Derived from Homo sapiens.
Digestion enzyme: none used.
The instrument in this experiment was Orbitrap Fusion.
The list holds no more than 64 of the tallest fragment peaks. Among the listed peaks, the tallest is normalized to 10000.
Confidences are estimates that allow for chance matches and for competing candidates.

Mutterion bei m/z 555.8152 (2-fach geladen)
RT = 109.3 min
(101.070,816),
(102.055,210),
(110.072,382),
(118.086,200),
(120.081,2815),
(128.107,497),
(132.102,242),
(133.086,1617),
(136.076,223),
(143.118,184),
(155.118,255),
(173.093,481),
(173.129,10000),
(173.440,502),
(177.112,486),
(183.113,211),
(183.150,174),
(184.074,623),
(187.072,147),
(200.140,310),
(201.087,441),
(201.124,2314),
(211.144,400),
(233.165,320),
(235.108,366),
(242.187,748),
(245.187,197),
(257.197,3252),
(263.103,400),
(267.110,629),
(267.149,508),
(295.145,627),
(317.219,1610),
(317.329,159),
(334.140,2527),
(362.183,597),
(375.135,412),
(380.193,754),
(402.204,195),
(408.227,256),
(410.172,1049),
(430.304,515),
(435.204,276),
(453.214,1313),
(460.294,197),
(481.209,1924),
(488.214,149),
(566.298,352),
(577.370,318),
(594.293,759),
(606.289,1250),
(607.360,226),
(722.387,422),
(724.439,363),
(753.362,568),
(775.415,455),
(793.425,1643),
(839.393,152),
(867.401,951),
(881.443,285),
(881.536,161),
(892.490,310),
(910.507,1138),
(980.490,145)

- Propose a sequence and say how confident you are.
  TVADFFIKAV - 0.99

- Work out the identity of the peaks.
  118.09 → y1
120.08 → F immonium
173.13 → a2
183.11 → b2-H2O
201.12 → b2
317.22 → y3
334.14 → ADF internal
408.23 → FFI internal
410.17 → DFF internal
430.30 → y4
460.29 → FIKA internal
481.21 → ADFF internal
577.37 → y5
724.44 → y6
892.49 → y8-H2O
910.51 → y8

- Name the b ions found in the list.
  b2.

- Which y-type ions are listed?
  y1, y3, y4, y5, y6 and y8.